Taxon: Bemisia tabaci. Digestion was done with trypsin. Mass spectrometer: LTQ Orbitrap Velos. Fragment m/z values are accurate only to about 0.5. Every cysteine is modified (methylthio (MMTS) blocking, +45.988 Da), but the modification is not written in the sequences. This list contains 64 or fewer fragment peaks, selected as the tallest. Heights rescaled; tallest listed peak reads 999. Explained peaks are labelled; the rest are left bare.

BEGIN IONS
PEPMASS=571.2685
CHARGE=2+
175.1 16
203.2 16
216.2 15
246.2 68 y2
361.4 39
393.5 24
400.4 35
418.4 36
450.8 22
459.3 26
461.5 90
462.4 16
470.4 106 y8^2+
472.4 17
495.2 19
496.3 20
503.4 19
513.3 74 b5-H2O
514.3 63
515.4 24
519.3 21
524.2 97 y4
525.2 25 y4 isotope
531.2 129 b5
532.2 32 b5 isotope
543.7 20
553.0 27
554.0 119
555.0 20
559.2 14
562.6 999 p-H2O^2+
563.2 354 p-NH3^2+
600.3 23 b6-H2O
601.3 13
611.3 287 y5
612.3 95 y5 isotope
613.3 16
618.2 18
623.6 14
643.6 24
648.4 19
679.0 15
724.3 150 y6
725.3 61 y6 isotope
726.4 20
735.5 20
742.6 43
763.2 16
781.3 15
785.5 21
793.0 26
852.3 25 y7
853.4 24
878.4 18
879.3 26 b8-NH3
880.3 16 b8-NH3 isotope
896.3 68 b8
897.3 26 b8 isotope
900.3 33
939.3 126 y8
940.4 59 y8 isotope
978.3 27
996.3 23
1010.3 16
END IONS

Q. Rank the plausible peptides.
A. MASQLSYDAR
Probability correct: 99%

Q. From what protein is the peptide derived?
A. Dihydrolipoamide acetyltransferase component of pyruvate dehydrogenase complex (BEMITA_LOCUS6064, A0A9P0F0P6), residues 661 to 670 (not unique: other genes encoding it, 1).

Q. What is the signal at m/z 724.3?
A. m/z 724.3 corresponds to y6, i.e. the last 6 residues (LSYDAR), charge 1+.

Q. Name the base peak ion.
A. m/z: 562.6 | Ion: p-H2O^2+ | Description: the whole peptide after loss of water

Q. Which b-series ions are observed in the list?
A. b5 and b8.